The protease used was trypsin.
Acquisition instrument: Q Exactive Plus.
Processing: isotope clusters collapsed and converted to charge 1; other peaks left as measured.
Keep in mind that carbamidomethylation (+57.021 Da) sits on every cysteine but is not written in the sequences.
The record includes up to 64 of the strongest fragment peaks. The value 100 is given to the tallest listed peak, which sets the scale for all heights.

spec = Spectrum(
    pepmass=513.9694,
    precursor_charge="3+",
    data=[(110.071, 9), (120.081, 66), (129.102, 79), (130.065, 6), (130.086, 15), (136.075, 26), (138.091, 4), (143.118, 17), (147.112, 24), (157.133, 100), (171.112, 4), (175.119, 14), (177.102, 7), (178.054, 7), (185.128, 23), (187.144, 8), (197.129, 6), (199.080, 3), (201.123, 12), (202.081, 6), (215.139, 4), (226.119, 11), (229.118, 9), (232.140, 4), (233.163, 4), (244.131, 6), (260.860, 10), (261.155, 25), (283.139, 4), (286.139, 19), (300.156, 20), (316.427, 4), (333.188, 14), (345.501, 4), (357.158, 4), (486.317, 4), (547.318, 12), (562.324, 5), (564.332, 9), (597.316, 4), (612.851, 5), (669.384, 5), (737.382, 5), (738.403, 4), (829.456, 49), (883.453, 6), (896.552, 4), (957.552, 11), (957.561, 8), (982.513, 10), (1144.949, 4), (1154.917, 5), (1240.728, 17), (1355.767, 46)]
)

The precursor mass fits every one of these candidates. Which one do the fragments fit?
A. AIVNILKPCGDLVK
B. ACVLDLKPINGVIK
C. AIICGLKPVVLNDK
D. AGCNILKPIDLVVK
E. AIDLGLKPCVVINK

(E)

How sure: 99%
Annotation:
y1-H2O+ 129.102
y1-NH3+ 130.086
int LG-CO 143.118
y1+ 147.112
a2+ 157.133
int LG 171.112
b2+ 185.128
int ID-CO 201.123
int ID 229.118
y2-NH3+ 244.131
y2+ 261.155
int DLG 286.139
b3+ 300.156
int PCV 357.158
y10++ 564.332
y12-H2O++ 669.384
y7+ 829.456
y8+ 957.552
y11+ 1240.728
y12+ 1355.767